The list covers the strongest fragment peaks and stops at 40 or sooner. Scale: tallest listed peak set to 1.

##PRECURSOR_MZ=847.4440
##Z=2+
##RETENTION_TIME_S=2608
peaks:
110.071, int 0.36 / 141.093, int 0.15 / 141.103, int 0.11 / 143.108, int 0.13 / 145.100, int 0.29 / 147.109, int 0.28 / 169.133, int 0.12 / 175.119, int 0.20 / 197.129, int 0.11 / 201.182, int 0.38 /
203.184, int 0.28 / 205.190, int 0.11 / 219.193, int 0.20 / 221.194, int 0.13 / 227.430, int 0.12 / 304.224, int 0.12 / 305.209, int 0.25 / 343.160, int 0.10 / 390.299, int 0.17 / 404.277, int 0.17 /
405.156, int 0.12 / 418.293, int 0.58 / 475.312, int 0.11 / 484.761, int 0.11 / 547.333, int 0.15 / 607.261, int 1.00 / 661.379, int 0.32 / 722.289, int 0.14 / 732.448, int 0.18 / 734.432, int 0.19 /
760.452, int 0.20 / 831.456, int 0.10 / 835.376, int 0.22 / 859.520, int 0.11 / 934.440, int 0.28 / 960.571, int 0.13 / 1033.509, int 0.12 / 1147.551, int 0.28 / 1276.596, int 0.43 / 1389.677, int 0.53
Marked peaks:
175.119: y1
607.261: y5
722.289: y6
835.376: y7
934.440: y8
1033.509: y9
1147.551: y10
1276.596: y11
418.293: b1
547.333: b2
661.379: b3
760.452: b4
859.520: b5
405.156: y3-NH3
390.299: a1
343.160: ENV internal
Top candidate: [iTRAQ8plex]-IENVVLDANC[Carbamidomethyl]SR
Certainty: very high
Also possible: nothing close
Backbone bonds with an ion: 8 of 11 | Precursor neutral mass: 1692.873 Da | Residues the ladder does not order: A8-S11

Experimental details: The biological material was derived from Capra hircus. Cleaved with trypsin. Recorded on Q Exactive HF.